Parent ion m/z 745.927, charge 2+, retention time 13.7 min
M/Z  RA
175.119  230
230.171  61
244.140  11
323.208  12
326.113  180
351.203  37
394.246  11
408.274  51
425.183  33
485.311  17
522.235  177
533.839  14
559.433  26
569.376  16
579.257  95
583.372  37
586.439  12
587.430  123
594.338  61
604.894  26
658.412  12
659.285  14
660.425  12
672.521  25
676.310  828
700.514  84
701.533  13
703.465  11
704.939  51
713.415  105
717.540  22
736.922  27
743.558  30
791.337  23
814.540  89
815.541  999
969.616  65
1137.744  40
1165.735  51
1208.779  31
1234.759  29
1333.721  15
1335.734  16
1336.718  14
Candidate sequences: {"(+229.16)-K(+229.16)LDPGPVC(+47.98)R": 0.90}
Modified residues: a TMT 6/10/11-plex tag on the N-terminus, a TMT 6/10/11-plex tag on K1 and trioxidation on C8; Calculated monoisotopic mass: 1489.8328 Da; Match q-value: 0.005; Observed mass: 1489.839 Da; Residues whose order the peaks leave open: none
Fragment matches:
175.119,y1
326.113,y2
425.183,y3
522.235,y4
579.257,y5
676.310,y6
791.337,y7
587.430,b1
700.514,b2
815.541,b3
969.616,b5
485.311,b5++
533.839,b6++
1165.735,b7
583.372,b7++
659.285,y6-NH3
559.433,a1
672.521,a2
1137.744,a7
736.922,parent-H2O++
351.203,internal PGPV
230.171,tag ion

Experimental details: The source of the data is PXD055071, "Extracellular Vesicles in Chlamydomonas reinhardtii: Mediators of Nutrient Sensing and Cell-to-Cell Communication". The sample comes from Chlamydomonas reinhardtii. The study examines extracellular vesicles released by the green microalga Chlamydomonas reinhardtii at different growth stages and under nitrogen depletion. EV proteomes were compared across logarithmic growth, nitrogen depletion and plateau (stationary) stage cultures, each in triplicate. Cells grown in TAP or nitrogen-free TAP under continuous light at 25 °C; extracellular vesicles isolated from culture medium and proteins analysed by LC-MS/MS on an Orbitrap Fusion. Sample details: material: extracellular vesicles from culture medium. Protein digestion was performed with trypsin. Setup: Orbitrap Fusion, HCD.